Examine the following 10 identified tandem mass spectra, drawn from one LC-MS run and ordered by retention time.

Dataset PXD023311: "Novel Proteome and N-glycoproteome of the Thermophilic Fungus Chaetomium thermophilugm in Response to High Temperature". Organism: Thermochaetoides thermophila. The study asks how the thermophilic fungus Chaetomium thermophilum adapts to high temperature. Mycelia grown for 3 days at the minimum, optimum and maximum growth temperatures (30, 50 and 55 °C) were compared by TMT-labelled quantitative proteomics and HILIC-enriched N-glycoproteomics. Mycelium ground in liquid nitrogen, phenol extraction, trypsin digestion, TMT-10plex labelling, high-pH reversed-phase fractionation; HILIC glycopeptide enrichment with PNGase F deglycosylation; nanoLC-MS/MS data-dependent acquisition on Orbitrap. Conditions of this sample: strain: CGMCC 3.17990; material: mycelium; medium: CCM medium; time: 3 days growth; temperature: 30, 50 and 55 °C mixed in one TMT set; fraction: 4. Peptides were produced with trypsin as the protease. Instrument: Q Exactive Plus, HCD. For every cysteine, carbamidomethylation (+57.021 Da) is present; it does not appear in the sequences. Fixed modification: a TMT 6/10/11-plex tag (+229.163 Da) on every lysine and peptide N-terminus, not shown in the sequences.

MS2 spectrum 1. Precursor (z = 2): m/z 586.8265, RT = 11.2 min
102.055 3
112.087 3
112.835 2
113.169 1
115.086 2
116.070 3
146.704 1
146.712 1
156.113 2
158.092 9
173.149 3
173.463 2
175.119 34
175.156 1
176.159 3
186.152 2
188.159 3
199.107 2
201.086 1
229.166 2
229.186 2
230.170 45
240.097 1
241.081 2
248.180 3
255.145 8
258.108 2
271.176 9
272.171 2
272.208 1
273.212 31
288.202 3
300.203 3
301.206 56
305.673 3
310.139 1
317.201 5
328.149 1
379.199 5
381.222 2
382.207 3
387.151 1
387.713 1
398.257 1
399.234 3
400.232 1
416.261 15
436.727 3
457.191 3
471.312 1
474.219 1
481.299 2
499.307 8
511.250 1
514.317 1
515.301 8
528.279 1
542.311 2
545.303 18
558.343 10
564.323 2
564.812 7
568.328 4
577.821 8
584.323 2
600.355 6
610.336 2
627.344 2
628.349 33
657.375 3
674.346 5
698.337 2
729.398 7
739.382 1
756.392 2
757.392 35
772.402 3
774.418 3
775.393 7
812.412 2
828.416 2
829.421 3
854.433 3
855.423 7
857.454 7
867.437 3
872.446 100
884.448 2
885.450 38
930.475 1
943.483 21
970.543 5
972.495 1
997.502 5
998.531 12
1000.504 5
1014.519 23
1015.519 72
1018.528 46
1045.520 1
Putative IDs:
1) APTEEQLR, near certain
PTMs: only the fixed ones
Theoretical neutral mass: 1171.6400 Da
Precursor error: -1.3 ppm
Fragment assignments: immonium E = 102.055; immonium R-NH3 = 112.087; y1-NH3+ = 158.092; y1+ = 175.119; internal PT = 199.107; tag ion = 230.170; internal EQ-H2O = 240.097; internal EQ = 258.108; y2-NH3+ = 271.176; a1+ = 273.212; y2+ = 288.202; b1+ = 301.206; internal PTE-H2O = 310.139; internal PTE = 328.149; y6-H2O++ = 379.199; internal EEQ = 387.151; b2+ = 398.257; y3-NH3+ = 399.234; y3+ = 416.261; y7++ = 436.727; internal PTEE = 457.191; a3+ = 471.312; b3-H2O+ = 481.299; b3+ = 499.307; y4-NH3+ = 528.279; y4+ = 545.303; p-H2O++ = 577.821; a4+ = 600.355; b4-H2O+ = 610.336; b4+ = 628.349; y5+ = 674.346; internal PTEEQL = 698.337; a5+ = 729.398; b5-H2O+ = 739.382; b5+ = 757.392; y6+ = 775.393; y7-H2O+ = 854.433; y7-NH3+ = 855.423; a6+ = 857.454; b6-H2O+ = 867.437; y7+ = 872.446; b6+ = 885.450; a7+ = 970.543; b7+ = 998.531

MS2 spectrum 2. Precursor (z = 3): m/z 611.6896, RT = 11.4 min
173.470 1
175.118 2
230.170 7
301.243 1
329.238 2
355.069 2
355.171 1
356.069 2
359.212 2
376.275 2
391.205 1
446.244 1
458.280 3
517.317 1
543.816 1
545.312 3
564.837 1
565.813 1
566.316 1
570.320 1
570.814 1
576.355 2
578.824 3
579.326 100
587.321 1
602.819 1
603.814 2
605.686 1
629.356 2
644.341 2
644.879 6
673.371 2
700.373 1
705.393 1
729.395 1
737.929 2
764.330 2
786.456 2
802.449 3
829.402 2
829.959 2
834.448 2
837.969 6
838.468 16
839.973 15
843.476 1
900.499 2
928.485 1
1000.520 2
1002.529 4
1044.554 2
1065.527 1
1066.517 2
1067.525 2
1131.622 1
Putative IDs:
1) ESVPKEEAEK, very likely
PTMs: only the fixed ones
Theoretical neutral mass: 1832.0500 Da
Precursor error: -1.6 ppm
Fragment assignments: tag ion = 230.170; b1+ = 359.212; y1+ = 376.275; b2+ = 446.244; a3+ = 517.317; b3+ = 545.312; b6++ = 564.837; y3+ = 576.355; p-H2O+++ = 605.686; b7++ = 629.356; y7++ = 644.879; y4+ = 705.393; b9++ = 729.395; y9++ = 737.929

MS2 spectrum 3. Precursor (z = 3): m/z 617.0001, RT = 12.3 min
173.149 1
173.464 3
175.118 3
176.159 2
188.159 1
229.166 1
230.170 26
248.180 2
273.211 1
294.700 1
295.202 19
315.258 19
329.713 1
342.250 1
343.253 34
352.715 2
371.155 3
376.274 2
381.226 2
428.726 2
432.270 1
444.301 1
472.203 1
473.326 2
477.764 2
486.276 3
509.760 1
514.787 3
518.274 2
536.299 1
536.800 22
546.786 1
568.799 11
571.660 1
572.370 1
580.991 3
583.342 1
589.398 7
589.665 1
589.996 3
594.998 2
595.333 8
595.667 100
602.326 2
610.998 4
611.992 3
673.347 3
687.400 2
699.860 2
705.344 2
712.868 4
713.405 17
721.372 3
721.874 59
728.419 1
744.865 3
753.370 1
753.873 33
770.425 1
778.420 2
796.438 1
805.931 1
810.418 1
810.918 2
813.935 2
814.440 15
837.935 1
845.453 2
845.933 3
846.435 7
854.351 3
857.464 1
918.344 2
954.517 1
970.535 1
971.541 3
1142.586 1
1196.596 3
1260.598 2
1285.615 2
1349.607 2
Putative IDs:
1) IPGTDTPSM[+15.9949]DGKR, near certain
PTMs: oxidation on M9
Theoretical neutral mass: 1847.9817 Da
Precursor error: -1.7 ppm
Fragment assignments: y1+ = 175.118; tag ion = 230.170; y3++ = 295.202; a1+ = 315.258; b1+ = 343.253; y4++ = 352.715; internal PGTD = 371.155; internal PGTDT = 472.203; y7-CH4SO++ = 486.276; y7-NH3++ = 509.760; y7++ = 518.274; y8-CH4SO++ = 536.800; y8++ = 568.799; y3-NH3+ = 572.370; y3+ = 589.398; p-CH4SO+++ = 595.667; p-H2O+++ = 610.998; y11-CH4SO++ = 673.347; y4-NH3+ = 687.400; y11++ = 705.344; b5+ = 713.405; y12-CH4SO++ = 721.874; y12-H2O++ = 744.865; y12++ = 753.873; b6-H2O+ = 796.438; b12++ = 837.935; y7-CH4SO+ = 971.541; b10-CH4SO+ = 1196.596; b10+ = 1260.598

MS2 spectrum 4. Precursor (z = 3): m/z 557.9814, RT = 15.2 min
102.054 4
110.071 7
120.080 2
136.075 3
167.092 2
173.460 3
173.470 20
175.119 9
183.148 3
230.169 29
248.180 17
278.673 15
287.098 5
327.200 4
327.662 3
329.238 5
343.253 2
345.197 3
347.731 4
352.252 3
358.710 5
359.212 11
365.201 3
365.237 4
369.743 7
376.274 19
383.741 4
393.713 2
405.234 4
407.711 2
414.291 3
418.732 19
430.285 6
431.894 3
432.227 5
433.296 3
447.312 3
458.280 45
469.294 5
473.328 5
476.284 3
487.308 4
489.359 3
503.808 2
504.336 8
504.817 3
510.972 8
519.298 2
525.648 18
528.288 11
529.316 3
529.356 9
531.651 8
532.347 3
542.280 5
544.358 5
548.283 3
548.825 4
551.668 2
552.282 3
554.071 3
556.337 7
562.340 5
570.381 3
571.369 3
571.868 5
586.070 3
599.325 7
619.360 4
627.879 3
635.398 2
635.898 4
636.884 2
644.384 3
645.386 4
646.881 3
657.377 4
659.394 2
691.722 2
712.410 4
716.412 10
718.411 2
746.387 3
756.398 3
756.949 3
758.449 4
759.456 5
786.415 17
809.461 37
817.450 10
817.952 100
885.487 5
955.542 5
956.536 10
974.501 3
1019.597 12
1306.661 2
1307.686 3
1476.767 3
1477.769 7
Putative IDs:
1) IADQEVAPDQK, very likely
PTMs: only the fixed ones
Theoretical neutral mass: 1670.9245 Da
Precursor error: -1.3 ppm
Fragment assignments: immonium E = 102.054; tag ion = 230.169; b1+ = 343.253; y4++ = 358.710; y1+ = 376.274; b2+ = 414.291; y2-NH3+ = 487.308; y2+ = 504.336; b3+ = 529.316; y3+ = 619.360; b4+ = 657.377; y4+ = 716.412; b5+ = 786.415; b6+ = 885.487

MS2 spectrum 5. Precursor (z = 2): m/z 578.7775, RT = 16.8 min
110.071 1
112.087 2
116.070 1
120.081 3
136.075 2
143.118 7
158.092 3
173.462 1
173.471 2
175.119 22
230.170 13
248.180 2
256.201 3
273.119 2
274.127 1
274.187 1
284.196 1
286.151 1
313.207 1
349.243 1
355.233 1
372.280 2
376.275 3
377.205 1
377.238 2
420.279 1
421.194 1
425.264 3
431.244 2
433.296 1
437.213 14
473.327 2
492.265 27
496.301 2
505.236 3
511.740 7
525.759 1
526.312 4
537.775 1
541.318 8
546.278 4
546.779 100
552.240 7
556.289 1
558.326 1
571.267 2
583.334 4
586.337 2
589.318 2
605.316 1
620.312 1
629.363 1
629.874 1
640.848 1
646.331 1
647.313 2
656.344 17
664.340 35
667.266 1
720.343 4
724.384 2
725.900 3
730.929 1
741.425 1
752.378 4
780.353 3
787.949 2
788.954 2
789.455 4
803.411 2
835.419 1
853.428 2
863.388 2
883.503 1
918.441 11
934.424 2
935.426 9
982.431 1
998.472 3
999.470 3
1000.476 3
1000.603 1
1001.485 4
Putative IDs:
1) M[+15.9949]LDDFDR, very likely
PTMs: oxidation on M1
Theoretical neutral mass: 1155.5433 Da
Precursor error: -2.5 ppm
Fragment assignments: immonium R-NH3 = 112.087; immonium F = 120.081; y1-NH3+ = 158.092; y1+ = 175.119; tag ion = 230.170; y2-NH3+ = 273.119; b1+ = 377.205; y3+ = 437.213; b3-CH4SO+ = 541.318; p-CH4SO++ = 546.779; y4+ = 552.240; b3+ = 605.316; b4-CH4SO+ = 656.344; y5+ = 667.266; b4+ = 720.343; y6+ = 780.353; b5-CH4SO+ = 803.411; b6-CH4SO+ = 918.441; b6+ = 982.431
Further peaks fit a co-eluting peptide: FDPYTQR/2 at m/z 578.30, with b2+ = 492.265; b3+ = 589.318; y5+ = 664.340; b4+ = 752.378; b5+ = 853.428

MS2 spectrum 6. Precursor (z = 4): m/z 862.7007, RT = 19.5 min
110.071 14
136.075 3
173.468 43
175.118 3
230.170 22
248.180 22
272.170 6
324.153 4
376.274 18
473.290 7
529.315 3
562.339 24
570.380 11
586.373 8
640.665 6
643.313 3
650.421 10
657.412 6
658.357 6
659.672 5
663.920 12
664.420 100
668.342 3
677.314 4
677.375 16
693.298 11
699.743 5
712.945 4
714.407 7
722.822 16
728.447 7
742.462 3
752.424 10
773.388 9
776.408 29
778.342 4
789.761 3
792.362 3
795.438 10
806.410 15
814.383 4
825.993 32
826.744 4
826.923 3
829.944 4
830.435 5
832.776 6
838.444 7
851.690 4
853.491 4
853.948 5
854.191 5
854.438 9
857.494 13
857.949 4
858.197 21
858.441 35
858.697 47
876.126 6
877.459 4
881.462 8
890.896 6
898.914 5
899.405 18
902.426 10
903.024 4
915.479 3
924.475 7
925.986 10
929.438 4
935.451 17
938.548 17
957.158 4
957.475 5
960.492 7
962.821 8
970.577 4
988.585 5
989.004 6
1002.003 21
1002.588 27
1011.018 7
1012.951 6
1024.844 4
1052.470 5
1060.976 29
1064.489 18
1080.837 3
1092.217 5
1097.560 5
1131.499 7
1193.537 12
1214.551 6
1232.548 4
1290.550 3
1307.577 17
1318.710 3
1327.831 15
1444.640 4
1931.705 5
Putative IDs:
1) TAALAAELKPPEPGAQHNEEEEDGEK, near certain
PTMs: only the fixed ones
Theoretical neutral mass: 3446.7774 Da
Precursor error: -1.1 ppm
Fragment assignments: immonium H = 110.071; tag ion = 230.170; internal PPE = 324.153; y1+ = 376.274; b3+ = 473.290; y3+ = 562.339; b4+ = 586.373; b5+ = 657.412; b9++ = 664.420; y4+ = 677.375; b10++ = 712.945; b17+++ = 714.407; y10++ = 722.822; b6+ = 728.447; b18+++ = 752.424; y11-NH3++ = 778.342; b19+++ = 795.438; y5+ = 806.410; b12++ = 825.993; y18+++ = 826.744; b20+++ = 838.444; b7+ = 857.494; p-H2O++++ = 858.197; p-NH3++++ = 858.441; p-NH3++++ iso1 = 858.697; b21+++ = 881.462; y14-NH3++ = 890.896; y14++ = 899.405; b14++ = 903.024; b22+++ = 924.475; y6+ = 935.451; b15++ = 938.548; b23+++ = 962.821; b8+ = 970.577; b16++ = 1002.588; b25+++ = 1024.844; y17-NH3++ = 1052.470; y17++ = 1060.976; y7+ = 1064.489; y8+ = 1193.537; y9-NH3+ = 1290.550; y9+ = 1307.577; b9+ = 1327.831; y10+ = 1444.640

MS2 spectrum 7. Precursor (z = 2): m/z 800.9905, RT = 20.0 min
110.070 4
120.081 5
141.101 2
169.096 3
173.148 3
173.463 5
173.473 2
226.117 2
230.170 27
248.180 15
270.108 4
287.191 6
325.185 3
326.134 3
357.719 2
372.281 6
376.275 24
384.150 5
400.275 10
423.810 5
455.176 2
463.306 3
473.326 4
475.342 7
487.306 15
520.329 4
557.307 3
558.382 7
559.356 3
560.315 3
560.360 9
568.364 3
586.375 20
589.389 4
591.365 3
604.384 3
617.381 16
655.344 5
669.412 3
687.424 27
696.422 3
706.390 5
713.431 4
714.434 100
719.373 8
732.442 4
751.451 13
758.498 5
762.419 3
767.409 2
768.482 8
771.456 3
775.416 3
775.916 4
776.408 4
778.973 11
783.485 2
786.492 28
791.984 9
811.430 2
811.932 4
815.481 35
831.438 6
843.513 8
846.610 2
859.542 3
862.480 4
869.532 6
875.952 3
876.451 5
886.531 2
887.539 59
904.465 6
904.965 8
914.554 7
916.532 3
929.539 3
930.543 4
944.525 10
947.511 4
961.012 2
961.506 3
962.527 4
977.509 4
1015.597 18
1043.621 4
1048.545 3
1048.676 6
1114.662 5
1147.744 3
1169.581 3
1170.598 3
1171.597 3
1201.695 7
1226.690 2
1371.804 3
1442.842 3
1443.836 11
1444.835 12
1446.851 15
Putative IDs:
1) GLSVTVTPPGSK, very likely
PTMs: only the fixed ones
Theoretical neutral mass: 1599.9602 Da
Precursor error: +3.9 ppm
Fragment assignments: tag ion = 230.170; b1+ = 287.191; a2+ = 372.281; y1+ = 376.275; b2+ = 400.275; y2+ = 463.306; b3+ = 487.306; y3+ = 520.329; a4+ = 558.382; b4-H2O+ = 568.364; b4+ = 586.375; y4+ = 617.381; b5-H2O+ = 669.412; b5+ = 687.424; y5-H2O+ = 696.422; y5+ = 714.434; a6+ = 758.498; b6-H2O+ = 768.482; b6+ = 786.492; p-H2O++ = 791.984; y6+ = 815.481; a7+ = 859.542; b7-H2O+ = 869.532; b7+ = 887.539; y7+ = 914.554; y8+ = 1015.597; y9+ = 1114.662; y10+ = 1201.695

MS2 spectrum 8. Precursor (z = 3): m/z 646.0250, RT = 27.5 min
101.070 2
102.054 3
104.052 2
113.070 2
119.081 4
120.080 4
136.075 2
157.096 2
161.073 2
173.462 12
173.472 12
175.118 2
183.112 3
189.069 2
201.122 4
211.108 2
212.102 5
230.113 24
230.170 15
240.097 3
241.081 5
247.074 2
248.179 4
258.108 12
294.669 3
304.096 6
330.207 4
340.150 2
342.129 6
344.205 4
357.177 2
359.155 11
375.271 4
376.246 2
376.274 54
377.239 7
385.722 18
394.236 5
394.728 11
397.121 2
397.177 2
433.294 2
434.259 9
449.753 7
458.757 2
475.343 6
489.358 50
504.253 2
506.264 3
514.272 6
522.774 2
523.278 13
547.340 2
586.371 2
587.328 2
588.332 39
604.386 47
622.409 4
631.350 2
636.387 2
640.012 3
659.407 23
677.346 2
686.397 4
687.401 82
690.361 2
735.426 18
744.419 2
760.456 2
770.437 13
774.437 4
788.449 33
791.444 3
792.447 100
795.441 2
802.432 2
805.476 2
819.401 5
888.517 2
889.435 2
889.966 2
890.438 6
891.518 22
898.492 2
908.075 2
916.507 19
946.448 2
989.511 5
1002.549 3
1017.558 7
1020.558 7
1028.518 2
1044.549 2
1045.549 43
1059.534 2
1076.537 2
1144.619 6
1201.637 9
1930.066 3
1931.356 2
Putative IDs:
1) FGPGVTQEVGMDLK, near certain
PTMs: only the fixed ones
Theoretical neutral mass: 1935.0541 Da
Precursor error: -0.5 ppm
Fragment assignments: immonium Q = 101.070; immonium E = 102.054; immonium M = 104.052; immonium F = 120.080; internal GV = 157.096; internal GM-CO = 161.073; internal VT-H2O = 183.112; internal GM = 189.069; internal VT = 201.122; internal GPG = 212.102; internal TQ = 230.113; tag ion = 230.170; internal QE-H2O = 240.097; internal MD = 247.074; internal QE = 258.108; internal GMD = 304.096; internal QEV = 357.177; internal TQE = 359.155; y1+ = 376.274; b1+ = 377.239; b2+ = 434.259; y2+ = 489.358; y3-H2O+ = 586.371; b4+ = 588.332; y3+ = 604.386; a5+ = 659.407; b5+ = 687.401; y4+ = 735.426; a6+ = 760.456; b6-H2O+ = 770.437; y5-H2O+ = 774.437; b6+ = 788.449; y5+ = 792.447; a7+ = 888.517; y6+ = 891.518; b7-H2O+ = 898.492; b7+ = 916.507; y7-H2O+ = 1002.549; a8+ = 1017.558; y7+ = 1020.558; b8-NH3+ = 1028.518; b8+ = 1045.549; b9+ = 1144.619; b10+ = 1201.637

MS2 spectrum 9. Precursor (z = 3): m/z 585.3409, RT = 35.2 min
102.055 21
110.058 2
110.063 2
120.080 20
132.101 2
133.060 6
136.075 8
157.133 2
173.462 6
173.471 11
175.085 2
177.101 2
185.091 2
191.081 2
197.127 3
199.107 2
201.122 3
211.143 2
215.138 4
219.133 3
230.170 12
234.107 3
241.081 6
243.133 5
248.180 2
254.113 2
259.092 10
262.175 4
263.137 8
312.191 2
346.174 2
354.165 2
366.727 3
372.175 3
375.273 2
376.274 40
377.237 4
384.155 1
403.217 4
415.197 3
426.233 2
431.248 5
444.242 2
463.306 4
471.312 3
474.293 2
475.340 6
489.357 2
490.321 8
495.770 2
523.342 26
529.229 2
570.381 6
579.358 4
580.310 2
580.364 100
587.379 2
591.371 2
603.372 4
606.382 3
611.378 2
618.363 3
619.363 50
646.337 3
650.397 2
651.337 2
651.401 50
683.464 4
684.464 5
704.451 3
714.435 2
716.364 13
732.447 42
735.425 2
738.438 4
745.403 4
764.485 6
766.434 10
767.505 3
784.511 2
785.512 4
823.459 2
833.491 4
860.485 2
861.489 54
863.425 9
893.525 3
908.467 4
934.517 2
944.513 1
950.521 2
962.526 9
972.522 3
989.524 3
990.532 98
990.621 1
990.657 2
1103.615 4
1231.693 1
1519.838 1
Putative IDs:
1) FLEIEELAGFK, near certain
PTMs: only the fixed ones
Theoretical neutral mass: 1753.0068 Da
Precursor error: -3.4 ppm
Fragment assignments: immonium E = 102.055; immonium F = 120.080; internal LE-CO = 215.138; tag ion = 230.170; internal EE-H2O = 241.081; internal LE = 243.133; internal EE = 259.092; y2++ = 262.175; internal EIE-H2O = 354.165; internal EIE = 372.175; y1+ = 376.274; b1+ = 377.237; b2+ = 490.321; y2+ = 523.342; y3+ = 580.364; a3+ = 591.371; b3+ = 619.363; y4+ = 651.401; a4+ = 704.451; b4-H2O+ = 714.435; b4+ = 732.447; y5+ = 764.485; a5+ = 833.491; b5+ = 861.489; y6+ = 893.525; b6-H2O+ = 972.522; b6+ = 990.532; b7+ = 1103.615

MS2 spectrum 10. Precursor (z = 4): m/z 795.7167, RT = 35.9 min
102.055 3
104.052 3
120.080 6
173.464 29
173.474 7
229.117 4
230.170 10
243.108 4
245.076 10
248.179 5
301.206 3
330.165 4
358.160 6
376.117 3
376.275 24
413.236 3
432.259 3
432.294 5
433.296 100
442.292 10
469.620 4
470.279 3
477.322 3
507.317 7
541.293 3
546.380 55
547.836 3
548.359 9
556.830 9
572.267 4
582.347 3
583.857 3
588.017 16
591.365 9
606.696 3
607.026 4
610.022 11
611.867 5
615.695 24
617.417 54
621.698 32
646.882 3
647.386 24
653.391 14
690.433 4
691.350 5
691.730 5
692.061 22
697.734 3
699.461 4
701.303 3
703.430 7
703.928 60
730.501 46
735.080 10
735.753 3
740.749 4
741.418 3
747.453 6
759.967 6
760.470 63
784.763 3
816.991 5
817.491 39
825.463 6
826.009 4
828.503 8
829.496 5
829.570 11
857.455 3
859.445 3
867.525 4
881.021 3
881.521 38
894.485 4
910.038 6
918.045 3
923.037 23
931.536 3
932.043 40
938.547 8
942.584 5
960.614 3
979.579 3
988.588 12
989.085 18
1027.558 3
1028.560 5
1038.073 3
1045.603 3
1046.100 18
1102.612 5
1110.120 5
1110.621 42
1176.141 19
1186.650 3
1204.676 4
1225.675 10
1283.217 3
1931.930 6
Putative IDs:
1) APQKPNAGALLNQTLDEMVIAIGK, near certain
PTMs: only the fixed ones
Theoretical neutral mass: 3178.8356 Da
Precursor error: +0.6 ppm
Fragment assignments: immonium E = 102.055; immonium M = 104.052; internal LD = 229.117; tag ion = 230.170; internal NQ = 243.108; internal DE = 245.076; b1+ = 301.206; internal TLD = 330.165; internal LDE = 358.160; internal DEM = 376.117; y1+ = 376.275; y2+ = 433.296; b4++ = 442.292; y3+ = 546.380; b6++ = 547.836; b8++ = 611.867; y4+ = 617.417; b9++ = 647.386; b10++ = 703.928; y5+ = 730.501; b11++ = 760.470; b12++ = 817.491; y6+ = 829.570; b13++ = 881.521; b14-H2O++ = 923.037; b14++ = 932.043; y7+ = 960.614; b15++ = 988.588; b15++ iso1 = 989.085; b16++ = 1046.100; b17++ = 1110.621; b18++ = 1176.141; y9+ = 1204.676; b19++ = 1225.675